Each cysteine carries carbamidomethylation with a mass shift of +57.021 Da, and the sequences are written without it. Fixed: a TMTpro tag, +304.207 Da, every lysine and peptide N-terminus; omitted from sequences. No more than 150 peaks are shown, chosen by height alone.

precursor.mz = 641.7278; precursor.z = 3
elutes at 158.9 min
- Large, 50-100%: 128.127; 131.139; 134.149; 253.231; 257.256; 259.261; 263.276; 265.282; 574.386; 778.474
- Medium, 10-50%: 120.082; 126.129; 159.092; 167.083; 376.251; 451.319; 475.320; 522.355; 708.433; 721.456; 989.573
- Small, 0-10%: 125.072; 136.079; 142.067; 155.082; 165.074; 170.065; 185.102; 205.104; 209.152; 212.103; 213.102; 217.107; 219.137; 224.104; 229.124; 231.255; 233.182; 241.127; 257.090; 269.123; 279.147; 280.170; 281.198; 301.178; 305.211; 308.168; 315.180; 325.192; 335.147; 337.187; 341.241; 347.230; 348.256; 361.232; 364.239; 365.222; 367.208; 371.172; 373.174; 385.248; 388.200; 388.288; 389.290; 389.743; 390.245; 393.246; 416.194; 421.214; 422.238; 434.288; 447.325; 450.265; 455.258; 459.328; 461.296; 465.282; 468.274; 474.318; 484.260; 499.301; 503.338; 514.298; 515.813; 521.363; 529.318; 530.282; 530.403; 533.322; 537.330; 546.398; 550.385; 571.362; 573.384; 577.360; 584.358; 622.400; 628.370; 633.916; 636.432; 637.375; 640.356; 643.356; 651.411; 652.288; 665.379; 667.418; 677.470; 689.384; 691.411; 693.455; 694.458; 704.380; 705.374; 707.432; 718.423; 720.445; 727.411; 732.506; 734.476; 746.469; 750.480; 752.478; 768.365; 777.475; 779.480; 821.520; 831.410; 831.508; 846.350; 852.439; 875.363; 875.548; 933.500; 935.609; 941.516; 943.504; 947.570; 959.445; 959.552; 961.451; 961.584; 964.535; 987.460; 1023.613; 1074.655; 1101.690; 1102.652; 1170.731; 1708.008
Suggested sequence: AVVFGPNLLWAK
ID confidence: 99%
Runners-up: none
Modifications: only the fixed ones
Monoisotopic mass: 1922.1639 Da
Mass error: -1.2 ppm
Matched intensity: 54%
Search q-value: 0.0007
Observed mass: 1922.162 Da
Peptide ends: one end was not made by the enzyme
Stretches of unproven order: P6-N7
Fragment matches: 451.319 y(1), 522.355 y(2), 708.433 y(3), 821.520 y(4), 376.251 b(1), 475.320 b(2), 574.386 b(3), 721.456 b(4), 778.474 b(5), 989.573 b(7), 1102.652 b(8), 434.288 y(1)-NH3, 691.411 y(3)-NH3, 348.256 a(1), 447.325 a(2), 546.398 a(3), 750.480 a(5), 1074.655 a(8), 155.082 internal-GP, 212.103 internal-PN, 269.123 internal-GPN, 416.194 internal-FGPN, 120.082 F immonium, 159.092 W immonium, 305.211 whole tag, 126.129 tag reporter, 128.127 tag reporter, 131.139 tag reporter, 134.149 tag reporter, 779.480 b(5) isotope

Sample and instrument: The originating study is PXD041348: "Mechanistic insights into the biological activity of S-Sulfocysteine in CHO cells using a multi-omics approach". This one is from Cricetulus griseus. Sample conditions: run type: fraction series; strain: CHO-K1 GS; material: cells; extract: tryptic peptides, high pH reversed-phase fraction; fraction: fraction 4. The peptides come from proteins digested with trypsin. Note that the instrument was timsTOF Pro.